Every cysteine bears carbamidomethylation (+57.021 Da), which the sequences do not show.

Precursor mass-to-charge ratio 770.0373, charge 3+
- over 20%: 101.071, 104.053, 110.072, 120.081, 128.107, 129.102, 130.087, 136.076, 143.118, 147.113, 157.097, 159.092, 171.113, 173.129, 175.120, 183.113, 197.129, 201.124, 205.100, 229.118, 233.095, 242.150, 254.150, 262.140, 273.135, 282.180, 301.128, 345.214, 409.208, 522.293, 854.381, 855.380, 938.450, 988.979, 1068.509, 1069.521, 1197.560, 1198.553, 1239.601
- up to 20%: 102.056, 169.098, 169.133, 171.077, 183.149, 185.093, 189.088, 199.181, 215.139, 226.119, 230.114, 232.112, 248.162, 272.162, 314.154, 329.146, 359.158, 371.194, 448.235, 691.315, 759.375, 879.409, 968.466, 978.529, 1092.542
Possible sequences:
* VTMTTQELCEHSLQQIFDK, high, 99%
Formula: C98H158N26O34S2 | Calculated monoisotopic mass: 2307.0875 Da | Mass error: +1.1 ppm | Backbone bonds with an ion: 9 of 18 | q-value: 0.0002 | Organism: Saccharomyces cerevisiae | Observed mass: 2307.090 Da
Ions assigned: a2 at 173.129; b2 at 201.124; y1-H2O at 129.102; immonium H at 110.072; immonium F at 120.081; immonium M at 104.053; y3 at 409.208; b2-H2O at 183.113; y1 at 147.113; y2 at 262.140; immonium Q at 101.071; y1-NH3 at 130.087; y16²⁺ at 988.979; y15²⁺ at 938.450; y4 at 522.293; y8 at 978.529; immonium E at 102.056; y12²⁺ at 759.375; int QEL at 371.194; int TQE at 359.158; y14-NH3²⁺ at 879.409; b3-H2O at 314.154

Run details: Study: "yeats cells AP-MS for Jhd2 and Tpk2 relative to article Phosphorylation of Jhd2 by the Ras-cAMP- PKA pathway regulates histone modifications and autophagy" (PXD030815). Biological source: Saccharomyces cerevisiae. Proteins were subjected to digestion with trypsin. Instrument and fragmentation method: Q Exactive HF, HCD.